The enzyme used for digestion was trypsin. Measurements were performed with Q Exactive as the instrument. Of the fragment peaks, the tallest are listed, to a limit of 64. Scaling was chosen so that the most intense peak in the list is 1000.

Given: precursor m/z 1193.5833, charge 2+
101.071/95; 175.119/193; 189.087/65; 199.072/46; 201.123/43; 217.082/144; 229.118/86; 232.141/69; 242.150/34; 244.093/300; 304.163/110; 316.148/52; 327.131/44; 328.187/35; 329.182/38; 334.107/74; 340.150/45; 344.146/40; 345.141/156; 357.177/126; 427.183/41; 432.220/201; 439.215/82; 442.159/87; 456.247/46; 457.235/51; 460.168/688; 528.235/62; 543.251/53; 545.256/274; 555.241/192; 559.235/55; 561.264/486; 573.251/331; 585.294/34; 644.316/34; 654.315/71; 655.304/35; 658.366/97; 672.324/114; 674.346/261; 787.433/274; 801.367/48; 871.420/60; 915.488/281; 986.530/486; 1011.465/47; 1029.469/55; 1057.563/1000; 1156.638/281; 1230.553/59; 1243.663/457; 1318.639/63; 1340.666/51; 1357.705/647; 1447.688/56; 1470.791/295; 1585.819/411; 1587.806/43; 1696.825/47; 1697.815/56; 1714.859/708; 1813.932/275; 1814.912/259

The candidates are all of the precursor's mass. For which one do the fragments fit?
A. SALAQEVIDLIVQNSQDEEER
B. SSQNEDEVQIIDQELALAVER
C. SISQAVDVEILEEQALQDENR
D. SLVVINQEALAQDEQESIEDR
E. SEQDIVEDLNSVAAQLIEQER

SEQDIVEDLNSVAAQLIEQER (E).

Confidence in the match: 90%
Fragment ions:
101.07,imm(Q)
175.12,y1
189.09,a2
199.07,b2-H2O
201.12,internal-DI-CO
217.08,b2
229.12,internal-DI
242.15,internal-QL
244.09,internal-QD
304.16,y2
327.13,b3-H2O
328.19,internal-DIV
329.18,internal-SVAA
344.15,internal-VED
345.14,b3
357.18,internal-QDI
432.22,y3
442.16,b4-H2O
456.25,internal-QDIV
460.17,b4
543.25,y4-H2O
545.26,a5
555.24,b5-H2O
561.26,y4
573.25,b5
654.32,b6-H2O
672.32,b6
674.35,y5
787.43,y6
801.37,b7
915.49,y7
986.53,y8
1011.47,b9-H2O
1029.47,b9
1057.56,y9
1156.64,y10
1230.55,b11
1243.66,y11
1357.71,y12
1470.79,y13
1585.82,y14
1714.86,y15
1813.93,y16